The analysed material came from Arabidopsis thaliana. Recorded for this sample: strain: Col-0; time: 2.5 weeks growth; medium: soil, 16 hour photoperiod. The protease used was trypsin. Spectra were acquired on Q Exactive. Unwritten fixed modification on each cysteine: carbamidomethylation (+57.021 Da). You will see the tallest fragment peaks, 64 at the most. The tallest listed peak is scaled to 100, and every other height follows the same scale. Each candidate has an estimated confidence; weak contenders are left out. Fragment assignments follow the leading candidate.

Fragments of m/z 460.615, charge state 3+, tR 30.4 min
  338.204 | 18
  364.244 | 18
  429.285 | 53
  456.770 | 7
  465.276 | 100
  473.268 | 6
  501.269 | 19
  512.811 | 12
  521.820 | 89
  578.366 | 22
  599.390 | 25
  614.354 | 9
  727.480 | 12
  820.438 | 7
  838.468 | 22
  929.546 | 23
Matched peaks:
429.285: y4
599.390: y6
727.480: y7
364.244: y7++
929.546: y9
465.276: y9++
521.820: y10++
578.366: y11++
338.204: b3
838.468: b8
456.770: y9-NH3++
512.811: y10-H2O++
First choice: (-17.03)-QLIISDKGLPGKK
Est. probability: 0.99
Monoisotopic mass: 1378.8184 Da | Intensity explained: 91% | Bonds covered: 7 of 12 | Measured neutral mass: 1378.823 Da | Residues whose order the peaks leave open: Q1-L2, S5-D6, P10-K13